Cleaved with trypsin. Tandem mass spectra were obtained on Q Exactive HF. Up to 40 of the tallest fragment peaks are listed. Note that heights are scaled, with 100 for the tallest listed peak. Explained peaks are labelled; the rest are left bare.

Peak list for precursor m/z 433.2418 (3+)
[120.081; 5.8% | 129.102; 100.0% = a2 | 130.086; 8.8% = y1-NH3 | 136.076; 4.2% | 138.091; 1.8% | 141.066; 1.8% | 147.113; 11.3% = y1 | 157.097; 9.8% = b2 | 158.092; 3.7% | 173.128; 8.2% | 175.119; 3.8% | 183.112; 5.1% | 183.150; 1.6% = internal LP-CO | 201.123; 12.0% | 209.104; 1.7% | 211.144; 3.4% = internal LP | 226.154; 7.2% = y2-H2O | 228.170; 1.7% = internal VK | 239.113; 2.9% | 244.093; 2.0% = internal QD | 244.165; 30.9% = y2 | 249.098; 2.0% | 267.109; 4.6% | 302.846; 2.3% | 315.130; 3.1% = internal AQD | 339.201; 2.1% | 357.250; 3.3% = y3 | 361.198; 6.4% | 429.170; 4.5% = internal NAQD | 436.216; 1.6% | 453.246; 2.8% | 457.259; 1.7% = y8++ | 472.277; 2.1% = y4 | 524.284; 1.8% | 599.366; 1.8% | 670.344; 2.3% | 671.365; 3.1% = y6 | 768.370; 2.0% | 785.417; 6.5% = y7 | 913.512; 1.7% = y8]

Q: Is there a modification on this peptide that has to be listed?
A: Negative.

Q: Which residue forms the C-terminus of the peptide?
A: Lysine (K).

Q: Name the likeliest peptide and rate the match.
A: GVEVKNAQDLPK - 0.99

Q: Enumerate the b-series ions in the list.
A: b2.

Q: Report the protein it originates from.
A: Elongation factor 2 (IFM46972_04705, A0A8H3RXQ3, Aspergillus udagawae), residues 548 to 559 (shared; other genes: 4).

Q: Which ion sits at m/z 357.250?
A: The ion observed at m/z 357.250 is y3. It represents the last 3 residues (LPK), charge 1+.

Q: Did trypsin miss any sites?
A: 1 in total, after K5.